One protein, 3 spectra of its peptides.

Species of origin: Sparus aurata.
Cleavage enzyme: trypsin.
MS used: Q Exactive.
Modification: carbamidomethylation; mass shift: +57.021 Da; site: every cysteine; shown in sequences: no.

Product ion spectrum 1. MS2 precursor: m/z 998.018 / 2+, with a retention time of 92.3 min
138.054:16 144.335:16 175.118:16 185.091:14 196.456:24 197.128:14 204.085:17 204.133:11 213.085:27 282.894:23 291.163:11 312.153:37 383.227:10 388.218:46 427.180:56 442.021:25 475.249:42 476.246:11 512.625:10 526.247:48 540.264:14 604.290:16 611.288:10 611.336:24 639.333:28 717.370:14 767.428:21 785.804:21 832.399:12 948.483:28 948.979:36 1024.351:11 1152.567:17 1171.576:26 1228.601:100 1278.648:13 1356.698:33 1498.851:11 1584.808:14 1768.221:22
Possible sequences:
- VPDVDIKGPEIDIESPSGK, 99%
Interpreted peaks:
138.054 16 ?
144.335 16 ?
175.118 16 ?
185.091 14 int(SP)
196.456 24 ?
197.128 14 b2
204.085 17 ?
204.133 11 y2
213.085 27 int(PD)
282.894 23 ?
291.163 11 y3
312.153 37 b3
383.227 10 ?
388.218 46 y4
427.180 56 int(PDVD)
442.021 25 ?
475.249 42 y5
476.246 11 ?
512.625 10 ?
526.247 48 b5
540.264 14 int(PDVDI)
604.290 16 y6
611.288 10 ?
611.336 24 a6
639.333 28 b6
717.370 14 y7
767.428 21 b7
785.804 21 ?
832.399 12 y8
948.483 28 y18 2+
948.979 36 y18 2+ isotope
1024.351 11 ?
1152.567 17 ?
1171.576 26 y11
1228.601 100 y12
1278.648 13 b12
1356.698 33 y13
1498.851 11 ?
1584.808 14 y15
1768.221 22 ?

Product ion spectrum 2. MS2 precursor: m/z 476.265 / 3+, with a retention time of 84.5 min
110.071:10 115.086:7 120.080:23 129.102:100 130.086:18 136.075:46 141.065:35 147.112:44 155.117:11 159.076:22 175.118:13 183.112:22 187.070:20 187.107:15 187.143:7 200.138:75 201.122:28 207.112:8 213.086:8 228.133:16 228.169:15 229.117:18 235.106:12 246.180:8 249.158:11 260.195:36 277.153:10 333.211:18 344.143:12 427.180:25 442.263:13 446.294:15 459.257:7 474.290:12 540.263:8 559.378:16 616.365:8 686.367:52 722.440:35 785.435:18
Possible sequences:
- ADIDVKVPDVDIK, 99%
Interpreted peaks:
110.071 10 ?
115.086 7 ?
120.080 23 ?
129.102 100 y1-H2O
130.086 18 y1-NH3
136.075 46 ?
141.065 35 ?
147.112 44 y1
155.117 11 ?
159.076 22 a2
175.118 13 ?
183.112 22 ?
187.070 20 b2
187.107 15 ?
187.143 7 ?
200.138 75 ?
201.122 28 ?
207.112 8 ?
213.086 8 ?
228.133 16 ?
228.169 15 ?
229.117 18 ?
235.106 12 ?
246.180 8 ?
249.158 11 ?
260.195 36 y2
277.153 10 ?
333.211 18 ?
344.143 12 int(DID)
427.180 25 int(PDVD)
442.263 13 int(DVKV)
446.294 15 ?
459.257 7 ?
474.290 12 y4
540.263 8 int(PDVDI)
559.378 16 ?
616.365 8 ?
686.367 52 y6
722.440 35 ?
785.435 18 y7

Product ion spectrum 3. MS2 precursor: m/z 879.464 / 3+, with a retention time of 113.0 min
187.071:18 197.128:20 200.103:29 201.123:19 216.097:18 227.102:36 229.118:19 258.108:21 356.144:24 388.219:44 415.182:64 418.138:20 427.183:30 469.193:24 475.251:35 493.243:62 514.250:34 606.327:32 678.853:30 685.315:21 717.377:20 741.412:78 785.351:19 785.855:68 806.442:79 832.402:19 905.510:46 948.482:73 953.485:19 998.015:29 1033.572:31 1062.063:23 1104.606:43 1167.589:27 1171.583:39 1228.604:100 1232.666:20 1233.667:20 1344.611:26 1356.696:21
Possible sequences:
- ADIDVKVPDVDIKGPEIDIESPSGK, 99%
Interpreted peaks:
187.071 18 b2
197.128 20 int(VP)
200.103 29 ?
201.123 19 int(DI-CO)
216.097 18 ?
227.102 36 int(PE)
229.118 19 int(DI)
258.108 21 ?
356.144 24 ?
388.219 44 y4
415.182 64 b4
418.138 20 ?
427.183 30 int(PDVD)
469.193 24 ?
475.251 35 y5
493.243 62 ?
514.250 34 b5
606.327 32 ?
678.853 30 y13 2+
685.315 21 ?
717.377 20 y7
741.412 78 b7
785.351 19 ?
785.855 68 ?
806.442 79 ?
832.402 19 y8
905.510 46 ?
948.482 73 y18 2+
953.485 19 b9
998.015 29 y19 2+
1033.572 31 ?
1062.063 23 y20 2+
1104.606 43 ?
1167.589 27 b11
1171.583 39 y11
1228.604 100 y12
1232.666 20 ?
1233.667 20 ?
1344.611 26 ?
1356.696 21 y13

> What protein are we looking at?
AHNAK nucleoprotein (AHNAK, A0A671VWS5).